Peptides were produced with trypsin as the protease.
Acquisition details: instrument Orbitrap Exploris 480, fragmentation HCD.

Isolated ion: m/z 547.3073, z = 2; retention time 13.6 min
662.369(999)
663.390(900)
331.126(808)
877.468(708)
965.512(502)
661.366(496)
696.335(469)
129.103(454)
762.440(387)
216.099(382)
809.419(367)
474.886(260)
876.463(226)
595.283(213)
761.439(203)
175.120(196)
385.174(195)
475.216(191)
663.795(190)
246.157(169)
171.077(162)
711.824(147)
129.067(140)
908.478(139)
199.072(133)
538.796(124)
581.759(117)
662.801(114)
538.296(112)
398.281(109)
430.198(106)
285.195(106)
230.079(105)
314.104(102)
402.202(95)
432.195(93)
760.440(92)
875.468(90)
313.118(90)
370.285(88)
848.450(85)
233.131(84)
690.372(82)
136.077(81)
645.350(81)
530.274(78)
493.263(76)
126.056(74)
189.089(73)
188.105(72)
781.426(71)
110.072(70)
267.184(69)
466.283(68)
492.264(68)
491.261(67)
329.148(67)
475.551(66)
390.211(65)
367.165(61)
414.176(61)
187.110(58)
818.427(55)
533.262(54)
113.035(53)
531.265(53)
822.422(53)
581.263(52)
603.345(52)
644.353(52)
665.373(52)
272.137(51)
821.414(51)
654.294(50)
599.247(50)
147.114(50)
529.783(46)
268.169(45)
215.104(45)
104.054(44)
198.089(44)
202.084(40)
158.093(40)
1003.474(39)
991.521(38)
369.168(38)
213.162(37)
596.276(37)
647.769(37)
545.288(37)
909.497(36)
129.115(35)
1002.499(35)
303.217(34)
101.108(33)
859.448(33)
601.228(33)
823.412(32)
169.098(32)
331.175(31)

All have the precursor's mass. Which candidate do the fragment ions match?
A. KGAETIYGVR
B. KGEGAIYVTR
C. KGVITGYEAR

Which one? C, KGVITGYEAR.

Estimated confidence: high, 99%
Peak identities: 101.108 a1, 129.115 imm(R), 136.077 imm(Y), 158.093 y1-NH3, 169.098 b2-NH3, 175.120 y1, 246.157 y2, 267.184 b3-H2O, 268.169 b3-NH3, 285.195 b3, 370.285 a4, 398.281 b4, 538.296 prec-H2O++, 538.796 prec-NH3++, 595.283 y5, 696.335 y6, 809.419 y7, 848.450 b8, 908.478 y8, 965.512 y9
Probable second peptide in the scan: TNDVLGTTNR (2+), giving 216.099 b2, 331.126 b3, 390.211 y3, 430.198 b4, 491.261 y4, 661.366 y6, 760.440 y7, 875.468 y8